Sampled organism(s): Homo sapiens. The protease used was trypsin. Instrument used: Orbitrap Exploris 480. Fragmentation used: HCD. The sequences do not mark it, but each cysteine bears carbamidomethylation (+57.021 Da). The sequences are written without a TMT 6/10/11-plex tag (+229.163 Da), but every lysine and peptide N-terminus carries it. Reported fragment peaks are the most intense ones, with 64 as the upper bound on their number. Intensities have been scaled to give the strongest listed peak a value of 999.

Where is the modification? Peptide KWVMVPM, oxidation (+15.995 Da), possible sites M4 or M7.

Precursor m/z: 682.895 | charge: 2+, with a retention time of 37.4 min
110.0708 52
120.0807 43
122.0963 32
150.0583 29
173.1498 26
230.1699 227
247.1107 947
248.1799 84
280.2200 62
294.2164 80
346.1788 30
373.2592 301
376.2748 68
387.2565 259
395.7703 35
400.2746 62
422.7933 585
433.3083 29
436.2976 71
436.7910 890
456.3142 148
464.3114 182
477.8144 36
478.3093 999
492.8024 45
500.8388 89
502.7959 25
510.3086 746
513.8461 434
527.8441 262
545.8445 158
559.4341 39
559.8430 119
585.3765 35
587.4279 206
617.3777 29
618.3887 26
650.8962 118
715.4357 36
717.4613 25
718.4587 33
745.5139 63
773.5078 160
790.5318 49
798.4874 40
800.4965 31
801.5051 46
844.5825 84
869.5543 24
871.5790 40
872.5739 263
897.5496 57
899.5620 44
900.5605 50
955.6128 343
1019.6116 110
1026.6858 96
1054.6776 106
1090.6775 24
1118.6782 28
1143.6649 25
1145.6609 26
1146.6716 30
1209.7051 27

For y2 at 247.1107, b4 2+ at 510.3086 and b5 2+ at 559.8430, M4 gives a match and placement on M7 gives none. The modification is assigned to M4: KWVM[+15.9949]VPM.

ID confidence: very strong, 99%
Annotated peaks: 247.11 y2 | 510.31 b4 2+ | 955.61 b4-CH4SO | 872.57 b3 | 230.17 tag ion | 587.43 b1 | 773.51 b2 | 559.84 b5 2+ | 650.90 p-CH4SO 2+ | 1019.61 b4 | 1054.68 b5-CH4SO | 844.58 a3 | 745.51 a2 | 559.43 a1 | 346.18 y3 | 150.06 y1 | 1118.68 b5 | 1090.68 a5